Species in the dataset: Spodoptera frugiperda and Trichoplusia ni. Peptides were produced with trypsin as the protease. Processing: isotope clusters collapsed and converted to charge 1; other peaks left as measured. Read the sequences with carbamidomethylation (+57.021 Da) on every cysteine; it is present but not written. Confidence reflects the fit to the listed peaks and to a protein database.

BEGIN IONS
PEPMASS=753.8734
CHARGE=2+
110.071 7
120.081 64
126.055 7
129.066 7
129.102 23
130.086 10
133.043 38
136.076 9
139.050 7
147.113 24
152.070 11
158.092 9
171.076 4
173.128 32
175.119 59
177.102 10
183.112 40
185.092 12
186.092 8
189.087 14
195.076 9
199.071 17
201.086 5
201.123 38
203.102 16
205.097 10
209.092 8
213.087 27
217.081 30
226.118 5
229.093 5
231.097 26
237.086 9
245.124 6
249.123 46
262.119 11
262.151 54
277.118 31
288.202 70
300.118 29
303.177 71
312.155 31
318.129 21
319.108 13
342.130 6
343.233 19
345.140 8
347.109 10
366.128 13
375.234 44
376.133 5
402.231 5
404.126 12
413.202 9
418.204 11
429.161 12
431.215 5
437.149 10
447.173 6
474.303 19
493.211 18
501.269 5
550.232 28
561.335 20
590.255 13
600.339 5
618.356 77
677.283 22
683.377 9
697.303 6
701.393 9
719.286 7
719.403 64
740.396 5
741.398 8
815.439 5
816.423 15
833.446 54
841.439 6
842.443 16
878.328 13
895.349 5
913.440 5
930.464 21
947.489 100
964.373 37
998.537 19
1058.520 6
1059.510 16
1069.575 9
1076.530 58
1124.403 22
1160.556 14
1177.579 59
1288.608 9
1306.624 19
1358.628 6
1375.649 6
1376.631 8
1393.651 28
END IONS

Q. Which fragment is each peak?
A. y1 175.119; y2 262.151; y3 375.234; y4 474.303; y5 561.335; y6 618.356; y7 719.403; y8 833.446; y9 947.489; y10 1076.530; y11 1177.579; y12 1306.624; y13 1393.651; b2 201.123; b4 431.215; y1-NH3 158.092; y2-NH3 245.124; y6-H2O 600.339; y7-H2O 701.393; y8-H2O 815.439; y8-NH3 816.423; y9-NH3 930.464; y10-H2O 1058.520; y10-NH3 1059.510; y11-NH3 1160.556; y12-H2O 1288.608; y13-H2O 1375.649; y13-NH3 1376.631; b2-H2O 183.112; b3-H2O 312.155; b4-H2O 413.202; a2 173.128; int(SE-CO) 189.087; int(SE-H2O) 199.071; int(ET-CO) 203.102; int(ET-H2O) 213.087; int(SE) 217.081; int(NN) 229.093; int(ET) 231.097; int(SET-H2O) 300.118; int(SET) 318.129; int(TEN) 345.140; int(SETE) 447.173

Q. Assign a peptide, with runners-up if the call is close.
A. ISETENNTGSVLSR, probability 99%